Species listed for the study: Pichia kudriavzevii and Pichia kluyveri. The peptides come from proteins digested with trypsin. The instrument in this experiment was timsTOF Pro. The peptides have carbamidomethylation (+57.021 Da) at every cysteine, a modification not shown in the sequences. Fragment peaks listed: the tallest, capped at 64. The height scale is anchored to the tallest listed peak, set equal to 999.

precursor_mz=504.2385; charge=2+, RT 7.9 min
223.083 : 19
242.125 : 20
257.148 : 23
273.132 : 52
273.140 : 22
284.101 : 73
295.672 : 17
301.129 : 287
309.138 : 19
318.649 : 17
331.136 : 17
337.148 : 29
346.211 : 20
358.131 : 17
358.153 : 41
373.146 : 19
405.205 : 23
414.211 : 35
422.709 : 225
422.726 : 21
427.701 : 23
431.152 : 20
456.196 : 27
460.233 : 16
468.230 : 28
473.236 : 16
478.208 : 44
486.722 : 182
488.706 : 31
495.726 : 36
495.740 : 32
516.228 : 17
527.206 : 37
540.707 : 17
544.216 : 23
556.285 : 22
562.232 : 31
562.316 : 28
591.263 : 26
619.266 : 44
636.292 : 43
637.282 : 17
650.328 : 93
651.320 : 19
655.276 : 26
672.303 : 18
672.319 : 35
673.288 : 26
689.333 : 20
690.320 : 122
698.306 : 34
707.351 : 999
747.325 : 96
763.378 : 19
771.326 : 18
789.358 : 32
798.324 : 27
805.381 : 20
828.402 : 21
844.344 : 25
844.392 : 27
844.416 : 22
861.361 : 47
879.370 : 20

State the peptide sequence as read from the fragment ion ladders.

The 2+ precursor at m/z 504.2385 corresponds to a neutral mass of 1006.462 Da.

Here is the y series, read from the C-terminus and starting from water plus a proton (19.018):
y 650.328: +631.310 = unidentified residues
y 707.351: +57.023 = G
y 844.416: +137.065 = H
Whole peptide (MH+) minus the last y ion: 163.05 = Y

b ladder, starting at 1.007 for a proton, read from the N-terminus:
b2 301.129: +300.122 = a gap that could be H + Y, or N + W
b3 358.153: +57.024 = G
b 619.266: +261.113 = a gap that could be F + N
b 747.325: +128.059 = Q
b 861.361: +114.036 = N
The gap from the last b ion to the whole peptide (MH+, less water) is 128.10, which corresponds to K

Combined: YHG<261.113>QNK. These steps give only the mass of each gap.

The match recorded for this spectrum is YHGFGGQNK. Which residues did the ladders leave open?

FGG weighs 261.111, for the gap of 261.113.
Total: 1006.462 Da calculated, 1006.462 Da from the precursor.

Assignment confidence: firm, 99%
Marked peaks: 273.13 is a2 | 301.13 is b2 | 358.15 is b3 | 422.71 is y8^2 | 495.73 is prec-NH3^2 | 619.27 is b6 | 650.33 is y6 | 690.32 is y7-NH3 | 707.35 is y7 | 747.33 is b7 | 844.34 is b8-NH3 | 844.42 is y8 | 861.36 is b8